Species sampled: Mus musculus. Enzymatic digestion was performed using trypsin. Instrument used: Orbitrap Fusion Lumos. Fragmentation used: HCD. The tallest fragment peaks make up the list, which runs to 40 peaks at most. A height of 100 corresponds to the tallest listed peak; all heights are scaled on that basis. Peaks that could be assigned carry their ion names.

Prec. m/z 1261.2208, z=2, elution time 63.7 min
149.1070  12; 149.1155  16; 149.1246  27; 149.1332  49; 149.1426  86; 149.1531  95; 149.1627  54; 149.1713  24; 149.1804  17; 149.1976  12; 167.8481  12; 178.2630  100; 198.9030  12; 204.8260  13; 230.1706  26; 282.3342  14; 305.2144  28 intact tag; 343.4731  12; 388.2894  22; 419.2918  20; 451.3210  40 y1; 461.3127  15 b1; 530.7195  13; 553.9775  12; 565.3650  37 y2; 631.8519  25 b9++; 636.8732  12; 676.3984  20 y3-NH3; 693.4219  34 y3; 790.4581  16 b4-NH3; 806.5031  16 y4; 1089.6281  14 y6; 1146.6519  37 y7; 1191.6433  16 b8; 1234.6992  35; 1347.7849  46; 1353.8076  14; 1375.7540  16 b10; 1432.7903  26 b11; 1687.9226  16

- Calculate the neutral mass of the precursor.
  With 1.00728 as the proton mass, (m/z − 1.00728) × 2 = 2520.427 Da.

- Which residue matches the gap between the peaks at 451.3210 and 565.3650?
  Between the peaks lies a gap of 114.0440, matching asparagine (N), for which the residue mass is 114.0429.

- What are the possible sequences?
  (+304.21)-RQFAAQANAIGPWIQNK(+304.21)
Reliability: 0.99

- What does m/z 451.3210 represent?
  Ion y1 is the peak at m/z 451.3210: the last residue (K), charge 1+.